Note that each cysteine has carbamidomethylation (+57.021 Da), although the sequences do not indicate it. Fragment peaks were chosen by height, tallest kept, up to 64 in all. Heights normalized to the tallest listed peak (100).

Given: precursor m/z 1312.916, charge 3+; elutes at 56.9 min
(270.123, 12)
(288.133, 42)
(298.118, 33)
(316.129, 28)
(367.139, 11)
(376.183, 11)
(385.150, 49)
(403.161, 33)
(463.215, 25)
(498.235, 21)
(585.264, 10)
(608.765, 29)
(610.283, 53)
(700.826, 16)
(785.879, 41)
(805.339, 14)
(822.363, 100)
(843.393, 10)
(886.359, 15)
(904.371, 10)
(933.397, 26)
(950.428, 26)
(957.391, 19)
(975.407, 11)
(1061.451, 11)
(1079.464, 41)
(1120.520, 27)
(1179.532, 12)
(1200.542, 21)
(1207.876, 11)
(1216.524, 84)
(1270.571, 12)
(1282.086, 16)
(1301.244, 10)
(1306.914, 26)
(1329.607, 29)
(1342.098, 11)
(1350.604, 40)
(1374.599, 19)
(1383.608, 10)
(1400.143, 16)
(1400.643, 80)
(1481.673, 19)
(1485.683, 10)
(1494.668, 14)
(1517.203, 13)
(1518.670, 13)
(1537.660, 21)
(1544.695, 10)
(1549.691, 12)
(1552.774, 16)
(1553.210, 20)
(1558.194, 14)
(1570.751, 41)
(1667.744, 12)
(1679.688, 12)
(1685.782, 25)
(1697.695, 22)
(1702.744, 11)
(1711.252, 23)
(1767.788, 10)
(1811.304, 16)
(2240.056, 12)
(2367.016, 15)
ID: EWSLSDDAAYVHYCPNETIDGIAIHEQPDFSDNK (confidence 0.99)
Mods: only the fixed ones
Molecular formula: C172H246N44O61S
Calculated mass: 3935.7221 Da
Share of listed intensity explained: 90%
Backbone bonds with an ion: 22 of 33
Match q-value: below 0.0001
From protein: Phosphoserine aminotransferase (serC, Q7N6D6)
Organism: Photorhabdus laumondii
Measured neutral mass: 3935.726 Da
Explained peaks:
| m/z | ion |
|---|---|
| 822.363 | y7 |
| 1216.524 | y10 |
| 1400.643 | y12 |
| 610.283 | y5 |
| 385.150 | b3-H2O |
| 288.133 | a2 |
| 785.879 | y14(2+) |
| 1079.464 | y9 |
| 1570.751 | y14 |
| 1350.604 | y23(2+) |
| 403.161 | b3 |
| 298.118 | b2-H2O |
| 608.765 | y10(2+) |
| 1329.607 | y11 |
| 316.129 | b2 |
| 1120.520 | y20(2+) |
| 1306.914 | precursor-H2O(3+) |
| 933.397 | y8-NH3 |
| 950.428 | y8 |
| 1685.782 | y15 |
| 463.215 | y4 |
| 1711.252 | y30(2+) |
| 1697.695 | b14 |
| 1537.660 | b13 |
| 498.235 | b4-H2O |
| 1200.542 | y21(2+) |
| 1374.599 | b12 |
| 1481.673 | y25(2+) |
| 957.391 | b9-H2O |
| 700.826 | y12(2+) |
| 1282.086 | y22(2+) |
| 1811.304 | y32(2+) |
| 1400.143 | y24(2+) |
| 886.359 | b8-H2O |
| 1558.194 | b27(2+) |
| 805.339 | y7-NH3 |
| 1517.203 | y26(2+) |
| 1679.688 | b14-H2O |
| 1667.744 | y29(2+) |
| 1549.691 | b27-NH3(2+) |
| 2240.056 | y20 |
| 1702.744 | y30-NH3(2+) |
| 975.407 | b9 |
| 376.183 | y3 |
| 1207.876 | y32(3+) |
| 1061.451 | y9-H2O |
| 1342.098 | y23-NH3(2+) |
| 1767.788 | y31(2+) |
| 904.371 | b8 |
| 1383.608 | y12-NH3 |
| 843.393 | y15(2+) |
| 585.264 | b5-H2O |

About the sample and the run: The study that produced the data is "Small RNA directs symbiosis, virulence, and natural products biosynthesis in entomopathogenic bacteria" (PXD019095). Organism(s): Photorhabdus laumondii. Proteolysis: trypsin. Acquired on Q Exactive.